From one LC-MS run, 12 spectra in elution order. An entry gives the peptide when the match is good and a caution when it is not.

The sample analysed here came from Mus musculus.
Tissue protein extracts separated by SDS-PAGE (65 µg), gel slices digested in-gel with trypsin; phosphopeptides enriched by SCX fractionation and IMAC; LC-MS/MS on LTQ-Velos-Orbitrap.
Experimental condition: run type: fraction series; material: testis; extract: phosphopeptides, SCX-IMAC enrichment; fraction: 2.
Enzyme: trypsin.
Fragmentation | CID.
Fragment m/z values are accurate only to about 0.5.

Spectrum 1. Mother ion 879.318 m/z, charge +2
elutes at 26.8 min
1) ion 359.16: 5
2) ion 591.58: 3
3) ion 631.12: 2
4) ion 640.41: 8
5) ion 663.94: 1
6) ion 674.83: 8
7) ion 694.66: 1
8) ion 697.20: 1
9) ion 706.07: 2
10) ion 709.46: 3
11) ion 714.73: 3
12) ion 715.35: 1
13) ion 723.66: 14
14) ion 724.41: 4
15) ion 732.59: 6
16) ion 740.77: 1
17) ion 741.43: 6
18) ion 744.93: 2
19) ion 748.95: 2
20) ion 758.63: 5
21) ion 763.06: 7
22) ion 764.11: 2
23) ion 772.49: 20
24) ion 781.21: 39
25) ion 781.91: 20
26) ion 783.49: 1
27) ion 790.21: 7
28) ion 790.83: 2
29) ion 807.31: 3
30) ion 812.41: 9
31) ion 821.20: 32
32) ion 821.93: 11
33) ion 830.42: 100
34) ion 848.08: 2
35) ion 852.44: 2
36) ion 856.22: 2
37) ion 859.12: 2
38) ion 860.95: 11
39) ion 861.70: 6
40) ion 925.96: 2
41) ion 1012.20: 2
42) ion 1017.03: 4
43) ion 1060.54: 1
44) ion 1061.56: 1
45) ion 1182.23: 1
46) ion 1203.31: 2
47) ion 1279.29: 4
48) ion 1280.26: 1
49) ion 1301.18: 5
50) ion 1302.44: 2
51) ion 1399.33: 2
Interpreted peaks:
359.16  y3
640.41  y12++
674.83  y13-H3PO4++
714.73  y13-H2O++
723.66  y13++
807.31  y14++
830.42  prec-H3PO4++
1012.20  y9
1017.03  b9
1279.29  y12
1280.26  y12 isotope
1301.18  b13-H3PO4
1399.33  b13
Sequences that fit:
* SGS(ph)S(ph)PGLRDGSGT(ph)PSR [possible, 40%]
* SGS(ph)S(ph)PGLRDGS(ph)GTPSR [unlikely, 15%]
* S(ph)GSS(ph)PGLRDGSGT(ph)PSR [unlikely, 5%]
The peaks do not settle the modification site.
Neutral mass: 1756.621 Da

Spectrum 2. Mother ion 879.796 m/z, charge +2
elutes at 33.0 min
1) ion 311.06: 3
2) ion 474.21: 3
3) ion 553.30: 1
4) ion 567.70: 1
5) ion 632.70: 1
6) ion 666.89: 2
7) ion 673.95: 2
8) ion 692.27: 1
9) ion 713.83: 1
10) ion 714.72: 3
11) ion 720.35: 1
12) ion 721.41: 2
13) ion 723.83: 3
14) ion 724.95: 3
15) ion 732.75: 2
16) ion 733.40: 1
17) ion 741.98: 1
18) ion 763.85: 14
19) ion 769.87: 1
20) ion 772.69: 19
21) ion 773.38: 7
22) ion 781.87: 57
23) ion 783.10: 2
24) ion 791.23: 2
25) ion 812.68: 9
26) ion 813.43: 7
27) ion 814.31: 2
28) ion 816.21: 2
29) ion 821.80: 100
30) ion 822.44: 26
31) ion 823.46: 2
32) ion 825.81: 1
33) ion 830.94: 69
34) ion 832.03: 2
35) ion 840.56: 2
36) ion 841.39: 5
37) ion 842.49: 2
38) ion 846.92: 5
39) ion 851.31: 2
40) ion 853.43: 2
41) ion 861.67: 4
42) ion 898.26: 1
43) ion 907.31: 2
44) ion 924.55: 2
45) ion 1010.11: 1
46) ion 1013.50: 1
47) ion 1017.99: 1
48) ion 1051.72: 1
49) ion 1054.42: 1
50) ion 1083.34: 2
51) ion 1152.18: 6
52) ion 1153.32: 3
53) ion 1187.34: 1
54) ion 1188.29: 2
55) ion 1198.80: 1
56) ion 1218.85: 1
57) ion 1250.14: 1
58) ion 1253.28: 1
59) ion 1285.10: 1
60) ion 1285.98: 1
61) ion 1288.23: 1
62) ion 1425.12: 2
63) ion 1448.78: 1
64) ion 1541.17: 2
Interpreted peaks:
311.06  b2
474.21  b3
830.94  prec-H3PO4++
1187.34  y11-H3PO4
Sequences that fit:
* FYYSSGS(ph)S(ph)S(ph)PTHAK [unlikely, 20%]
* FYYS(ph)S(ph)GSSS(ph)PTHAK [unlikely, 10%]
* FYYSS(ph)GS(ph)SS(ph)PTHAK [unlikely, 5%]
The peaks do not settle the modification site.
Neutral mass: 1757.577 Da

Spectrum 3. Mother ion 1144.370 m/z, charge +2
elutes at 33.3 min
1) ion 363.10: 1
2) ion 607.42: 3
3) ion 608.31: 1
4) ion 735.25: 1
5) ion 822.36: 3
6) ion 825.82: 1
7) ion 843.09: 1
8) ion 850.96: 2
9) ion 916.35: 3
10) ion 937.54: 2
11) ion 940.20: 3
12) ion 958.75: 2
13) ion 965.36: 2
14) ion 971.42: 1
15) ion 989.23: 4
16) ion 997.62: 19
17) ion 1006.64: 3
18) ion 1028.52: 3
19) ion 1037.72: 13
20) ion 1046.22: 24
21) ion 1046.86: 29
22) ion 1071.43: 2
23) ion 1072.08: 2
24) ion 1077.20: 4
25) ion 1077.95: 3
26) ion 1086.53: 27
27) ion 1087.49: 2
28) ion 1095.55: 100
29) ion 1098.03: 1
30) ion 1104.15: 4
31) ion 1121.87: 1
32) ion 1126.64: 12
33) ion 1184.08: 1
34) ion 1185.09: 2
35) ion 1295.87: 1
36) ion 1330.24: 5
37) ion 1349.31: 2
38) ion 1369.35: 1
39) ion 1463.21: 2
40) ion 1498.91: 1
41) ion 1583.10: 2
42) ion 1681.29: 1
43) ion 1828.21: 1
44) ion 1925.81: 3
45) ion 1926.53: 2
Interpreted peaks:
607.42  y5
608.31  y5 isotope
822.36  y7
937.54  y8
940.20  b7
965.36  y16-H3PO4++
971.42  b8-H3PO4
1006.64  y9-H3PO4
1086.53  y9-H2O or b9-H3PO4
1095.55  prec-H3PO4++
1925.81  b15
Sequences that fit:
* LFDS(ph)S(ph)DDEDS(ph)DSKEDSTR [likely, 70%]
Neutral mass: 2286.725 Da

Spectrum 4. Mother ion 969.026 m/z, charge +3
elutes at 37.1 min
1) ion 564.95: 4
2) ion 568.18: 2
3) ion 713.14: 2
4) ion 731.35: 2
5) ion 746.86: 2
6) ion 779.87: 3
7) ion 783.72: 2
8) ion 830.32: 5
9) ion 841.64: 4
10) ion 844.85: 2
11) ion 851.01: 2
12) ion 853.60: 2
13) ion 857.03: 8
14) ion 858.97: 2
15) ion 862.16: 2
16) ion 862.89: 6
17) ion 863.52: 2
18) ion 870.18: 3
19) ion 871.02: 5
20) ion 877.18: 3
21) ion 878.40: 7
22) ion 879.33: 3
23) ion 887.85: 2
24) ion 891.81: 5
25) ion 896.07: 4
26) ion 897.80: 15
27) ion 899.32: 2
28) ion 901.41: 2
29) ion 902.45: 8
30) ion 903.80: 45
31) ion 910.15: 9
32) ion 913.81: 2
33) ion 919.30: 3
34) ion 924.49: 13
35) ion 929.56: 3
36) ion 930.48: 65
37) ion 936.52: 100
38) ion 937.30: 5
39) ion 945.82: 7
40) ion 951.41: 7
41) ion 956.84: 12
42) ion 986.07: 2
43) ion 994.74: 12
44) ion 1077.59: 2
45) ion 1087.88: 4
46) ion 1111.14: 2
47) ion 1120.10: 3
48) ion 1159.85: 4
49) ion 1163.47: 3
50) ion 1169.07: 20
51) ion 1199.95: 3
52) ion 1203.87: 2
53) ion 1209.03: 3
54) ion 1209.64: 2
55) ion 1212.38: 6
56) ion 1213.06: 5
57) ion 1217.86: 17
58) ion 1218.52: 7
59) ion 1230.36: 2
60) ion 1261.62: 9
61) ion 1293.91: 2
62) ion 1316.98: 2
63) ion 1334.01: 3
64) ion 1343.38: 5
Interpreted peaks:
568.18  b5
731.35  b6
851.01  y14++
902.45  y17-H3PO4++
936.52  prec-H3PO4+++
951.41  y17++
994.74  y18++
1087.88  y20++
1163.47  b22++
1169.07  y22-H3PO4++
1217.86  y22++
1261.62  y23++
1316.98  b25-H3PO4++
Sequences that fit:
* GYYSPYSVSGSGS(ph)TAGS(ph)RTGSRT(ph)GS(ph)R [unlikely, 20%]
* GYYSPYSVSGSGS(ph)T(ph)AGS(ph)RTGSRTGS(ph)R [unlikely, 10%]
* GYYSPYSVSGSGS(ph)T(ph)AGSRTGSRT(ph)GS(ph)R [unlikely, 10%]
* GYYSPYSVSGSGS(ph)TAGS(ph)RTGS(ph)RT(ph)GSR [unlikely, 10%]
The peaks do not settle the modification site.
Neutral mass: 2904.056 Da

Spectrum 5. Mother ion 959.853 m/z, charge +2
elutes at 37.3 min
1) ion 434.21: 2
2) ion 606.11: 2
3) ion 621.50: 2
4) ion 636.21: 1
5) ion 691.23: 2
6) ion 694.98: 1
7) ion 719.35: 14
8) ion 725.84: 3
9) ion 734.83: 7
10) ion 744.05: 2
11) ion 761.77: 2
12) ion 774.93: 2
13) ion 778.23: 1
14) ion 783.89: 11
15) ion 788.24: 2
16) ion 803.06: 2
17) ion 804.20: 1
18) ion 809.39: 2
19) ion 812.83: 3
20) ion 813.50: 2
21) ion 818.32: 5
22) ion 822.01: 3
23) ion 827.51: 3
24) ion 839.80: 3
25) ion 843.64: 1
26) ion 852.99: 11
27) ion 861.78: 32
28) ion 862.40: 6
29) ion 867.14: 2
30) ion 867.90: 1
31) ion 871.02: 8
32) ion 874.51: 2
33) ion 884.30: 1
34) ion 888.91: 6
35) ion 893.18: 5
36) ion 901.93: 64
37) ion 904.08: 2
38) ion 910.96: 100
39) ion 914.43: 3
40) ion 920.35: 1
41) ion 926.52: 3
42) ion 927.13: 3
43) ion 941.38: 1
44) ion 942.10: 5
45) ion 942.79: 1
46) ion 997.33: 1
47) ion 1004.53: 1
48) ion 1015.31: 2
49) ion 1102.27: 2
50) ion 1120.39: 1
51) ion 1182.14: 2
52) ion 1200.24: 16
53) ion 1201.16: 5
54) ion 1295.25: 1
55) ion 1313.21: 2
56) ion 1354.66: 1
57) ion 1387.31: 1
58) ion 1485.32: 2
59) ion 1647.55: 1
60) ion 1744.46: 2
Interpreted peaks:
434.21  y3
621.50  b6-H3PO4
719.35  b6
783.89  y12++
818.32  y13-H3PO4++
910.96  prec-H3PO4++
1102.27  y9-H3PO4
1200.24  y9
1201.16  y9 isotope
1485.32  b12
Sequences that fit:
* GQS(ph)PRIS(ph)ETS(ph)AMC(cam)VR [likely, 80%]
* GQS(ph)PRIS(ph)ET(ph)SAMC(cam)VR [unlikely, 15%]
The peaks do not settle the modification site.
Protein: Synaptonemal complex protein 2 (Sycp2, Q9CUU3); Neutral mass: 1917.691 Da

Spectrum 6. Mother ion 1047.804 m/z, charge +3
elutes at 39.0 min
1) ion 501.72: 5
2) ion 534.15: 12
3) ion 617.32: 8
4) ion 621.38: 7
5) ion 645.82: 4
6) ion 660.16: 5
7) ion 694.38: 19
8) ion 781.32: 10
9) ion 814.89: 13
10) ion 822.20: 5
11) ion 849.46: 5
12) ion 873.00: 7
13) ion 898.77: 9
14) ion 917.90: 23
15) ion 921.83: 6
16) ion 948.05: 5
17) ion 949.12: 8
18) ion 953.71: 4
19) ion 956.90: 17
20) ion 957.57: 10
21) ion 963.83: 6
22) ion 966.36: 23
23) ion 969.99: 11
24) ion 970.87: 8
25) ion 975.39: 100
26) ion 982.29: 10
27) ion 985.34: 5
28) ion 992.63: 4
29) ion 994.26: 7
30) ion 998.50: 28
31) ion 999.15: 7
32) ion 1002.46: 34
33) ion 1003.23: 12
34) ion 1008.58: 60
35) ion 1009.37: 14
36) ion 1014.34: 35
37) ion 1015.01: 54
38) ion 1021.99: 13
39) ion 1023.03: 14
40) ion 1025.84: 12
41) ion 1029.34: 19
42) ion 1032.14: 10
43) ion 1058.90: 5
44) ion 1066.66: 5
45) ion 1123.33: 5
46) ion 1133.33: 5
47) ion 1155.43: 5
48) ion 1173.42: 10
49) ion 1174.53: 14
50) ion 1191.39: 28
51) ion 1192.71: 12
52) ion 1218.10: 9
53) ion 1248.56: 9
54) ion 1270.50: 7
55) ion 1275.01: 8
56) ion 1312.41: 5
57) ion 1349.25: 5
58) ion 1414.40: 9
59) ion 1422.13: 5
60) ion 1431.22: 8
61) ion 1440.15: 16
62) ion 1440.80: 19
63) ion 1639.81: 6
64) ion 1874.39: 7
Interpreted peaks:
617.32  y13++ or a6
694.38  y15++
814.89  y18++
849.46  y19-H3PO4++
898.77  y19++
917.90  y20-H2O++
949.12  b21-H3PO4++
975.39  y21++
992.63  y10
1015.01  prec-H3PO4+++
1023.03  y22-H2O++
1032.14  y22++
1174.53  b12-NH3
1191.39  b12
1192.71  y14-H3PO4
1248.56  y27++
1414.40  y31-H3PO4++
1440.15  b31-H2O++
Sequences that fit:
* TNLTSQSSATSLPGS(ph)PGSPGSPGSPGS(ph)PGSVPK with an M+1 precursor [possible, 40%]
* TNLTSQSSATSLPGS(ph)PGSPGSPGS(ph)PGSPGSVPK with an M+1 precursor [unlikely, 20%]
* TNLTSQSSATSLPGS(ph)PGSPGS(ph)PGSPGSPGSVPK with an M+1 precursor [unlikely, 15%]
* TNLTSQSSATSLPGS(ph)PGSPGSPGSPGSPGS(ph)VPK with an M+1 precursor [unlikely, 10%]
The peaks do not settle the modification site.
Protein: Serine/threonine-protein phosphatase 4 regulatory subunit 3A (Ppp4r3a, Q6P2K6); Neutral mass: 3140.390 Da (M+1 peak)

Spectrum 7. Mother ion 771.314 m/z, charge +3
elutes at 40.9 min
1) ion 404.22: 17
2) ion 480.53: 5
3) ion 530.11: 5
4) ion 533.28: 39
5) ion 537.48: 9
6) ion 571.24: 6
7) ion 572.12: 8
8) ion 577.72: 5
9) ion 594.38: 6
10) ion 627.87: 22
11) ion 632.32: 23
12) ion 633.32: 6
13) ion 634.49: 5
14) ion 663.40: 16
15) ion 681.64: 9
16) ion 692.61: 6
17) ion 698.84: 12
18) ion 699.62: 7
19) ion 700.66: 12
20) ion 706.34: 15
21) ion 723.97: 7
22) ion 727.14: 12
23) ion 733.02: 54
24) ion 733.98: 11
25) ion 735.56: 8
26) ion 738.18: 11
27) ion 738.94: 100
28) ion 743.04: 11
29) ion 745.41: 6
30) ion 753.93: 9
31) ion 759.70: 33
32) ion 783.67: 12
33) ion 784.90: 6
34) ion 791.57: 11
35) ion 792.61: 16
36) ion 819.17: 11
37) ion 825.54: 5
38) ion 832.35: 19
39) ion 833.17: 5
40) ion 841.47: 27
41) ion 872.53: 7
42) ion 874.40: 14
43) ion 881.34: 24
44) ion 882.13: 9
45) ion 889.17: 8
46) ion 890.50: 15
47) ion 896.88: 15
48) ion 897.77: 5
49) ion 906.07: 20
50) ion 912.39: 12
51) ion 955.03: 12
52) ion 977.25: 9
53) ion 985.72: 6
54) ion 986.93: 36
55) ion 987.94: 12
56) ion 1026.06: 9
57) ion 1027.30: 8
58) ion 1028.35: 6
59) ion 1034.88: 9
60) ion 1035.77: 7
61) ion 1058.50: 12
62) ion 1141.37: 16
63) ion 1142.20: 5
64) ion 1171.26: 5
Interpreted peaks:
404.22  y3
480.53  b10-H3PO4++
533.28  y4
537.48  b11-H3PO4++
571.24  y9++
594.38  b12-H3PO4++
627.87  y10++
632.32  y5
633.32  y5 isotope
663.40  y11++
698.84  y12++
700.66  b13++
735.56  b14-H3PO4++
738.94  prec-H3PO4+++
745.41  y6
825.54  y15-H3PO4++
874.40  y15++
881.34  b16-H2O++
890.50  b16++
906.07  b17-H3PO4++
912.39  y7
955.03  b17++
985.72  b18-H3PO4++
986.93  y17++
1026.06  b18-H2O++
1034.88  b18++ or b19-H3PO4++
1058.50  b10
1141.37  y9
1142.20  y9 isotope
Sequences that fit:
* ATS(ph)PKS(ph)PSAALNDS(ph)LVEC(cam)PK [likely, 75%]
* AT(ph)SPKS(ph)PSAALNDS(ph)LVEC(cam)PK [unlikely, 10%]
* ATS(ph)PKSPS(ph)AALNDS(ph)LVEC(cam)PK [unlikely, 10%]
The peaks do not settle the modification site.
Protein: Centrosomal protein of 55 kDa (Cep55, Q8BT07); Neutral mass: 2310.920 Da

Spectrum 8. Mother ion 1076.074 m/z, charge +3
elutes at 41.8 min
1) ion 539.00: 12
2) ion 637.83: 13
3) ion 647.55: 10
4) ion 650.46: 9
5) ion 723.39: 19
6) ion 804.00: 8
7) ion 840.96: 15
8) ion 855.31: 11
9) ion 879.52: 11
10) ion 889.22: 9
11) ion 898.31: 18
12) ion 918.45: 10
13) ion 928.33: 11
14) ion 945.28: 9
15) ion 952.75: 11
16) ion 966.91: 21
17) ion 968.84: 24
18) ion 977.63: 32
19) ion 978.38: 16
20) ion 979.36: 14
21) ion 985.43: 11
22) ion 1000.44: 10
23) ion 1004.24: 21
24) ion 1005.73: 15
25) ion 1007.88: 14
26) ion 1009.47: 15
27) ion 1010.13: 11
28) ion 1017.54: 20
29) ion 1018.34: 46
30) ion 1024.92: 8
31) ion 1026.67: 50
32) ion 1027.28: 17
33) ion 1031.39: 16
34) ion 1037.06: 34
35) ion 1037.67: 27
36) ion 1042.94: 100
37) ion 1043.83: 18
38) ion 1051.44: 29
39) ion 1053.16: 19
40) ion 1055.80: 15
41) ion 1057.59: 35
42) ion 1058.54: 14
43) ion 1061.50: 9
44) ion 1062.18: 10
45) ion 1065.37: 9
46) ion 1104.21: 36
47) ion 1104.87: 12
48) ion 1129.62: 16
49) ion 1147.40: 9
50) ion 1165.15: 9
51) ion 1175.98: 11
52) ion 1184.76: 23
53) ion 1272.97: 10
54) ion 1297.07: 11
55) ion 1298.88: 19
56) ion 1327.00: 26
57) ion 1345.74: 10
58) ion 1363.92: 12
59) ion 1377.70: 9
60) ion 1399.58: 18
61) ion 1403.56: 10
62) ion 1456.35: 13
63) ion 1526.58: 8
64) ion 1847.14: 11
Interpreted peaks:
723.39  y12-H3PO4++
968.84  y15++
977.63  b18-H2O++
1000.44  b9-H2O
1018.34  b9
1027.28  y8-H3PO4
1042.94  prec-H3PO4+++
1055.80  y17++ or y18-H3PO4++
1104.21  y18++
1403.56  b25-H3PO4++
1456.35  y11 or b13
Sequences that fit:
* VVTSDDIQC(cam)PSSS(ph)PESSDEFS(ph)ETQMM(ox)R with an M+1 precursor [unlikely, 30%]
* VVTSDDIQC(cam)PSSS(ph)PESSDEFSET(ph)QMM(ox)R with an M+1 precursor [unlikely, 25%]
* VVTSDDIQC(cam)PSSS(ph)PESS(ph)DEFSETQMM(ox)R with an M+1 precursor [unlikely, 10%]
* VVTSDDIQC(cam)PSSS(ph)PESS(ph)DEFSETQM(ox)MR with an M+1 precursor [unlikely, 5%]
The peaks do not settle the modification site.
Neutral mass: 3225.200 Da (M+1 peak)

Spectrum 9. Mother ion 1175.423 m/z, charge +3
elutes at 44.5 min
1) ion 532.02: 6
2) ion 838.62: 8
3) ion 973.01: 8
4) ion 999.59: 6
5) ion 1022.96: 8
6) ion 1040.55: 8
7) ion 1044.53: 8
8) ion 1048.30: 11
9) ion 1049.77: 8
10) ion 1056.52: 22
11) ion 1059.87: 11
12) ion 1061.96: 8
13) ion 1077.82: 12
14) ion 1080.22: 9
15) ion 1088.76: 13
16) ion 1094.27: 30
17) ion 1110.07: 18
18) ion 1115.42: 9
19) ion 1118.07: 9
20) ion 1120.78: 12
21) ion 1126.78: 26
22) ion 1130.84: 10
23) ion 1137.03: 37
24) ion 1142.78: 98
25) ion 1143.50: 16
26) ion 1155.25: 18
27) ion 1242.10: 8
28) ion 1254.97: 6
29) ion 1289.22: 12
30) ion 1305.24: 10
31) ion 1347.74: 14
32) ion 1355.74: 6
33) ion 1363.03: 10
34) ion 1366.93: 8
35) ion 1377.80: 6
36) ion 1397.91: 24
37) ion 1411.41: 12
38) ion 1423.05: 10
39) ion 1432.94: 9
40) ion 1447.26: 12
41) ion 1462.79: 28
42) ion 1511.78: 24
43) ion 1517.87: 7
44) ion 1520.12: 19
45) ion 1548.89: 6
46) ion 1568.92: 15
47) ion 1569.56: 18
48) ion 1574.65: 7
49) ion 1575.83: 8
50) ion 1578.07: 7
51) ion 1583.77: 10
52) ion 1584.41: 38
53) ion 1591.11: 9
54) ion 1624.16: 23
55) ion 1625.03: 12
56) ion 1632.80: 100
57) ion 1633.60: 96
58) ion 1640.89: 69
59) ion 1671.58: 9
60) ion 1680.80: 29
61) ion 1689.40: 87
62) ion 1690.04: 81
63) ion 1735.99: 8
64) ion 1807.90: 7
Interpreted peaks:
532.02  b5
999.59  y18-H3PO4++
1048.30  y18++
1049.77  b18-H3PO4++
1094.27  b29-H3PO4+++
1137.03  y29+++
1142.78  prec-H3PO4+++
1242.10  y21-H3PO4++
1305.24  b22-H3PO4++
1347.74  y22++
1397.91  b24-H3PO4++
1411.41  b12-H2O or b23++
1432.94  y24++
1447.26  b24++
1462.79  b25-H3PO4++
1511.78  b25++
1520.12  b26-H3PO4++
1548.89  b27-H3PO4++
1568.92  b26++
1584.41  b28-H3PO4++
1624.16  b28-H2O++
1632.80  b28++
1640.89  b29-H3PO4++
1680.80  b29-H2O++
1689.40  b29++
Sequences that fit:
* DDGDEEGLLT(ph)HS(ph)EEELEHS(ph)QDTDAEDGALQ [unlikely, 25%]
* DDGDEEGLLTHS(ph)EEELEHS(ph)QDT(ph)DAEDGALQ [unlikely, 20%]
* DDGDEEGLLT(ph)HS(ph)EEELEHSQDT(ph)DAEDGALQ [unlikely, 20%]
* DDGDEEGLLT(ph)HSEEELEHS(ph)QDT(ph)DAEDGALQ [unlikely, 20%]
The peaks do not settle the modification site.
Protein: RNA-binding protein Raly (Raly, Q64012); Neutral mass: 3523.247 Da

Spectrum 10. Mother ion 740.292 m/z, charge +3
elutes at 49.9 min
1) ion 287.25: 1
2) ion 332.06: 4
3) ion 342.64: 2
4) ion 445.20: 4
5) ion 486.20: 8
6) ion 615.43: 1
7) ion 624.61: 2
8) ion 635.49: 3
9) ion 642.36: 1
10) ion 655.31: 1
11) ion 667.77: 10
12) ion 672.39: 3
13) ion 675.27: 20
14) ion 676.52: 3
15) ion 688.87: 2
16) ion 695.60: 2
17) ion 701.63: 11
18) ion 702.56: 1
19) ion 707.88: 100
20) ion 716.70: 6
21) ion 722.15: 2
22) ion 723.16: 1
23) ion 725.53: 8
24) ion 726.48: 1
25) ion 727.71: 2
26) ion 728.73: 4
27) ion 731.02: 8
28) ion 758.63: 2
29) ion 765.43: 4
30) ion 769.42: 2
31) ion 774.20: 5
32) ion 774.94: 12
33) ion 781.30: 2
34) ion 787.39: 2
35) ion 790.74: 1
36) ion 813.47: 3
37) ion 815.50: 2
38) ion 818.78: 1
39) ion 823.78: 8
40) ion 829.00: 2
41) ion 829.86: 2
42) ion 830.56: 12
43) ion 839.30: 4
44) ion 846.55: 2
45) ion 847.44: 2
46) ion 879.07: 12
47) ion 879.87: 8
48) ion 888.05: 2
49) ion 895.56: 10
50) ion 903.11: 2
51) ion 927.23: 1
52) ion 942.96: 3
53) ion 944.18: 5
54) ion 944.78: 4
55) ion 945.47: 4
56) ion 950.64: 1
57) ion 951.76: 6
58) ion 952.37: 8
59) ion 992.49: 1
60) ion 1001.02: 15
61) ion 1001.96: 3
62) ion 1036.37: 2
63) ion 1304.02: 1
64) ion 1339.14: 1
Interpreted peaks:
445.20  b4
486.20  y5
667.77  y13-H3PO4++ or y18+++
672.39  b6
707.88  prec-H3PO4+++
716.70  y13++
725.53  y14-H3PO4++
774.20  y14++
787.39  b7
823.78  y15++
888.05  y16++
895.56  b17-H3PO4++ or y17-H3PO4++
951.76  y18-H3PO4++
1001.02  y18++
Sequences that fit:
* FALLQVDS(ph)GS(ph)GSDS(ph)EPGKGK [unlikely, 35%]
* FALLQVDS(ph)GS(ph)GS(ph)DSEPGKGK [unlikely, 30%]
* FALLQVDS(ph)GSGS(ph)DS(ph)EPGKGK [unlikely, 25%]
* FALLQVDSGS(ph)GS(ph)DS(ph)EPGKGK [unlikely, 10%]
The peaks do not settle the modification site.
Protein: G kinase-anchoring protein 1 (Gkap1, Q9JMB0); Neutral mass: 2217.854 Da

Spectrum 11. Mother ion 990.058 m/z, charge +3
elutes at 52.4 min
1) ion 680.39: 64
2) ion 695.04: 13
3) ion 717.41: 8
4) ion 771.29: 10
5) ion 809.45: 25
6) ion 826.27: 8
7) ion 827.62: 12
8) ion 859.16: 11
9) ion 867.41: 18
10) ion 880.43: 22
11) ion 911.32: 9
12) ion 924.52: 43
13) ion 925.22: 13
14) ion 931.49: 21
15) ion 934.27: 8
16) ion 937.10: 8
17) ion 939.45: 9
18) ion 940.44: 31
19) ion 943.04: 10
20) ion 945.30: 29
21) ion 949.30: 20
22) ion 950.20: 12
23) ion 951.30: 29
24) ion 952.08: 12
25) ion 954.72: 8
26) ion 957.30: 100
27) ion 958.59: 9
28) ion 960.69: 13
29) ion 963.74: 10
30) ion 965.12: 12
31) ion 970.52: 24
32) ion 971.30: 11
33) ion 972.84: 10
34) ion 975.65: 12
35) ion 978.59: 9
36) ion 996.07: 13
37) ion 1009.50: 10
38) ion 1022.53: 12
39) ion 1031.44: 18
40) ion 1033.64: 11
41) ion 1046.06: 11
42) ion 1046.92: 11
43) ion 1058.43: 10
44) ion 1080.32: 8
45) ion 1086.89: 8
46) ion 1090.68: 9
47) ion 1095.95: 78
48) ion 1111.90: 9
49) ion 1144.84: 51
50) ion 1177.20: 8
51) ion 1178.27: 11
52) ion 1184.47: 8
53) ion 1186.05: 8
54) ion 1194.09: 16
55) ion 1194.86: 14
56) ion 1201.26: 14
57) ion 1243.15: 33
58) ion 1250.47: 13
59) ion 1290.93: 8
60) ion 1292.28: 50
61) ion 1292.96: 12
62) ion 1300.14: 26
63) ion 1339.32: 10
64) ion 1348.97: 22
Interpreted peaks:
680.39  y6
809.45  y7
826.27  b7-H2O
859.16  b13++
880.43  y8
931.49  b15-H3PO4++
957.30  prec-H3PO4+++
996.07  b16-H3PO4++
1009.50  y9
1031.44  b17-H3PO4++
1080.32  b17++
1095.95  b18-H3PO4++
1144.84  b18++
1243.15  b20++
1292.28  b21++
1300.14  b22-H3PO4++
1348.97  b22++ or b23-H3PO4++
Sequences that fit:
* NPWSDDES(ph)KS(ph)ES(ph)DLEEAEPVVIPR [possible, 40%]
* NPWS(ph)DDES(ph)KSES(ph)DLEEAEPVVIPR [unlikely, 15%]
* NPWS(ph)DDES(ph)KS(ph)ESDLEEAEPVVIPR [unlikely, 15%]
The peaks do not settle the modification site.
Neutral mass: 2967.152 Da

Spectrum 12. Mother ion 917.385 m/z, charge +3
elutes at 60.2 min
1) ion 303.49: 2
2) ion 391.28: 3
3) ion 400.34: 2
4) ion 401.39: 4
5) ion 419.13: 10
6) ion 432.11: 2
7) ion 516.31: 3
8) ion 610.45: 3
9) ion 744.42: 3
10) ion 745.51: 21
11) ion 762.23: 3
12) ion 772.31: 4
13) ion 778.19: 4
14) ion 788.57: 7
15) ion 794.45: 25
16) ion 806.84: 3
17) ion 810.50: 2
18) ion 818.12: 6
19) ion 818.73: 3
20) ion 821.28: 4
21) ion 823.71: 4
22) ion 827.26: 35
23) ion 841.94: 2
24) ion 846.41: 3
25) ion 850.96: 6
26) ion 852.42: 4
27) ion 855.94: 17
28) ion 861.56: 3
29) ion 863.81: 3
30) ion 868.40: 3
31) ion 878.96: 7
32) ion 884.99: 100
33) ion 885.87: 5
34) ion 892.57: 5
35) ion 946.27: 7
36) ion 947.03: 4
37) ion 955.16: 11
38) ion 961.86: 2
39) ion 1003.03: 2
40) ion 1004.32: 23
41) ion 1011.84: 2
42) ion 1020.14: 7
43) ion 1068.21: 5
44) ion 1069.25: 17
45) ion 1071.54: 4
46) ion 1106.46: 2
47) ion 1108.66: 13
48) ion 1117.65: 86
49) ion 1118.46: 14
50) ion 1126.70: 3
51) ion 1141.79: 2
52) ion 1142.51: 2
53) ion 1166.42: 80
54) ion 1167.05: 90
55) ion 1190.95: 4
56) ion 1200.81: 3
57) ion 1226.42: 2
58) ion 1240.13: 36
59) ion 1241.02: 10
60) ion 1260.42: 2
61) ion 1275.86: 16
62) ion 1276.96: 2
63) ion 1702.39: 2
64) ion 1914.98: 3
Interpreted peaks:
391.28  a4
400.34  y3
419.13  b4
516.31  b5
744.42  b7
745.51  y19-H3PO4+++ or y18+++
794.45  y6
806.84  y14-H3PO4++
827.26  y13++ or y20+++
850.96  y21+++
855.94  y14++
884.99  prec-H3PO4+++
955.16  y16-H3PO4++
1004.32  y16++
1069.25  y18-H3PO4++
1071.54  y9-H3PO4
1166.42  y19++
1200.81  y10-H3PO4
1226.42  y21-H3PO4++
1240.13  y20++ or b21++
1275.86  y21++
Sequences that fit:
* SLAFPDLS(ph)EGS(ph)STEDLFQS(ph)VKPR [unlikely, 30%]
* SLAFPDLS(ph)EGSS(ph)TEDLFQS(ph)VKPR [unlikely, 30%]
* SLAFPDLS(ph)EGS(ph)S(ph)TEDLFQSVKPR [unlikely, 15%]
* SLAFPDLS(ph)EGSS(ph)T(ph)EDLFQSVKPR [unlikely, 10%]
The peaks do not settle the modification site.
Neutral mass: 2749.133 Da